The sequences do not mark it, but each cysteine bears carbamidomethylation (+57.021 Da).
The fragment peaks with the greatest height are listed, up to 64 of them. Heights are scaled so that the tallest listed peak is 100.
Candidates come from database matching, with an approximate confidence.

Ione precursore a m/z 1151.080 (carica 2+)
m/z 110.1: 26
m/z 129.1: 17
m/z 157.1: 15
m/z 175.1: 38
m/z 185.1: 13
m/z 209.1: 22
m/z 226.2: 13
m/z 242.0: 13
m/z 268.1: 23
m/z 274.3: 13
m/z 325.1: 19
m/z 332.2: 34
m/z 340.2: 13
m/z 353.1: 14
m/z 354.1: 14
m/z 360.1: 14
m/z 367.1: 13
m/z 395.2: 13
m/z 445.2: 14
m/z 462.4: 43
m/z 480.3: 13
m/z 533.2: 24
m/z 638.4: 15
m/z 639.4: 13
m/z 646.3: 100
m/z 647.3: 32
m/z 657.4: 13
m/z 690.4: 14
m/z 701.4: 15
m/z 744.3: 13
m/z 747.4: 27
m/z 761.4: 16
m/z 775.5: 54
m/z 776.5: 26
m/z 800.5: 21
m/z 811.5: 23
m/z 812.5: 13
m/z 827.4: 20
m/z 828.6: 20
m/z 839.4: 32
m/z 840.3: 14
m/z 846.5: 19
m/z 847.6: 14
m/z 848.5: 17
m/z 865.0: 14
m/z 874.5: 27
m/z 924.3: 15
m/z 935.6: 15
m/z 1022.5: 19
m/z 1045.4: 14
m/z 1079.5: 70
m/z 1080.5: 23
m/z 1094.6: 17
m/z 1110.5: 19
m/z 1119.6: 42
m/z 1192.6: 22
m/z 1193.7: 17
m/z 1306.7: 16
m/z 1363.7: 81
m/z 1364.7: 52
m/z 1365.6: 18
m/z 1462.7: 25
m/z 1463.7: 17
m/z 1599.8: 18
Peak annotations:
175.1,y1+ +R
274.3,y2+ +V
462.4,y4+ +ST
533.2,y5+ +A
646.3,y6+ +L
761.4,y7+ +D
848.5,y8+ +S
935.6,y9+ +S
1022.5,y10+ +S
1079.5,y11+ +G
1192.6,y12+ +L
1306.7,y13+ +N
1363.7,y14+ +G
1462.7,y15+ +V
1599.8,y16+ +H
800.5,y16++
865.0,y17++ +E
1094.6,y21++
185.1,b2+ +LA
332.2,b3+ +M[Oxidation]
445.2,b4+ +L
839.4,b7+ +QEH
828.6,b16++
811.5,a7+
157.1,a2+ or y1-H2O+
110.1,immonium H
647.3,y6+ isotope
840.3,b7+ isotope
1080.5,y11+ isotope
1193.7,y12+ isotope
1364.7,y14+ isotope
1463.7,y15+ isotope
Proposed peptide: LAM[Oxidation]LQEHVGNLGSSSDLASTVR (prob. 99%)
Monoisotopic mass: 2300.1431 Da | Cleavages seen: 20 of 21 | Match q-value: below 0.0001 | Organism: Mus musculus | Residues whose order the peaks leave open: S19-T20

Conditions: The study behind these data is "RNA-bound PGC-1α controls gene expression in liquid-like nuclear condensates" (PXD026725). Species: Mus musculus. Cleavage enzyme: trypsin. Fragment masses are of low resolution, good to about 0.5 m/z.